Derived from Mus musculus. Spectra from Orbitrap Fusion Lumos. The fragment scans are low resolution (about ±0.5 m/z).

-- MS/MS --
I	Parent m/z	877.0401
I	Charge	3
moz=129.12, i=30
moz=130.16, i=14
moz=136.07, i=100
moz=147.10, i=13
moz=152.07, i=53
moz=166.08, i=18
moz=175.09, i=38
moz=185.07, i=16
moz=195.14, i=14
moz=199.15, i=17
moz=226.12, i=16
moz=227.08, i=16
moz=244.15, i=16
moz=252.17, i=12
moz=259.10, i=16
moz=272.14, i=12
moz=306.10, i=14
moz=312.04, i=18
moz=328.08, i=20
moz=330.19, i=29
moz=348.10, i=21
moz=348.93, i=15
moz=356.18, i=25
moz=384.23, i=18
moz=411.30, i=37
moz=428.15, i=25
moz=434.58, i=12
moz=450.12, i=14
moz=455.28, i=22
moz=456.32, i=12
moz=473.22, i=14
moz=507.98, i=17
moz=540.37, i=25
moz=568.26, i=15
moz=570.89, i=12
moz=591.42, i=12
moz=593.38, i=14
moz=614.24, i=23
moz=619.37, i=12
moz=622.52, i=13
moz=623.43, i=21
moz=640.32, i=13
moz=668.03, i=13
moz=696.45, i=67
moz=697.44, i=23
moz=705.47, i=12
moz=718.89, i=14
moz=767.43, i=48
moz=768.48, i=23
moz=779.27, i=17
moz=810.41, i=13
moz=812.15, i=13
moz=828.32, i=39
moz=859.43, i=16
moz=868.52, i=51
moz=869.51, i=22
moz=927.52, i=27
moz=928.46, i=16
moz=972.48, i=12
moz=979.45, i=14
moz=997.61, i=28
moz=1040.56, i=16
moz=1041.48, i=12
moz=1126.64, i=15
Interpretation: KSEQPEEVLS[+79.9663]S[+79.9663]EEETAGVEHVR
Certainty: 0.99
Alternatives: n/a
Mods: phosphorylation on S10 and phosphorylation on S11
Precursor error: -0.3 ppm
Share of listed intensity explained: 41%
Residues the ladder does not order: K1-Q4, P5-E7, S10-E12, G17-V18, H20-V21
Fragment ions:
175.09: y1
199.15: b2-NH3
384.23: y7 2+
411.30: y3
455.28: b4-H2O
473.22: b4
540.37: y4
696.45: y6
697.44: y6 iso1
767.43: y7
768.48: y7 iso1
810.41: b7-H2O
828.32: b7
868.52: y8
869.51: y8 iso1
927.52: b8
928.46: b8 iso1
997.61: y9
1040.56: b9
1041.48: b9 iso1
1126.64: y10